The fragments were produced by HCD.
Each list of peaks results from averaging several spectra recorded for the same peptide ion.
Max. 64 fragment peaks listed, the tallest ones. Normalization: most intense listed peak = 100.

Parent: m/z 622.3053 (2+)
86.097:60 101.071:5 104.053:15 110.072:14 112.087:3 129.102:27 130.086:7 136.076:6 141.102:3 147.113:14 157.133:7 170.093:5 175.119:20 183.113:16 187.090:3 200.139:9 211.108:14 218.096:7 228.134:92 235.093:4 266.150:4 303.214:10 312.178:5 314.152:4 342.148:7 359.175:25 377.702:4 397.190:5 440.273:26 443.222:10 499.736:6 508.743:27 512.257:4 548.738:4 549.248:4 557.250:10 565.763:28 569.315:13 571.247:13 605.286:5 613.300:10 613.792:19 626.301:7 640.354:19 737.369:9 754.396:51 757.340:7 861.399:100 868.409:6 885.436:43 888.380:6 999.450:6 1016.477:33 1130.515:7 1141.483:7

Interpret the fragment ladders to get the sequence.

At charge 2+, a precursor m/z of 622.3053 gives a neutral mass of 1242.596 Da.

y ions read from the C-terminal end; the starting point is water plus a proton (19.018):
y1 147.113: +128.095 = K
y2 303.214: +156.101 = R
y3 440.273: +137.059 = H
y4 569.315: +129.042 = E
y5 640.354: +71.039 = A
y6 754.396: +114.042 = N
y7 885.436: +131.040 = M
y8 1016.477: +131.041 = M
y9 1130.515: +114.038 = N
From the final y ion to the whole peptide (MH+): 113.09 = L/I

b ladder, starting at 1.007 for a proton, read from the N-terminus:
b2 228.134: +227.127 = a gap that may be A + R, or L/I + N, or Q + V (this step gives no order)
b3 359.175: +131.041 = M

The match is LNMMNAEHRK (calculated mass 1242.596 Da). Note that the steps do not separate L from I.

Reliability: secure, 99%
Assignments:
- immonium L/I, 86.097
- immonium M, 104.053
- immonium H, 110.072
- immonium R-17, 112.087
- y1-18, 129.102
- y1-17, 130.086
- y1, 147.113
- a2, 200.139
- b2-17, 211.108
- b2, 228.134
- y2, 303.214
- b3-17, 342.148
- b3, 359.175
- y6^2, 377.702
- y3, 440.273
- y7^2, 443.222
- y8-18^2, 499.736
- y8^2, 508.743
- b9^2, 549.248
- y9-17^2, 557.250
- y9^2, 565.763
- y4, 569.315
- precursor-18^2, 613.300
- precursor-17^2, 613.792
- y5, 640.354
- y6-17, 737.369
- y6, 754.396
- y7-17, 868.409
- y7, 885.436
- y8-17, 999.450
- y8, 1016.477
- y9, 1130.515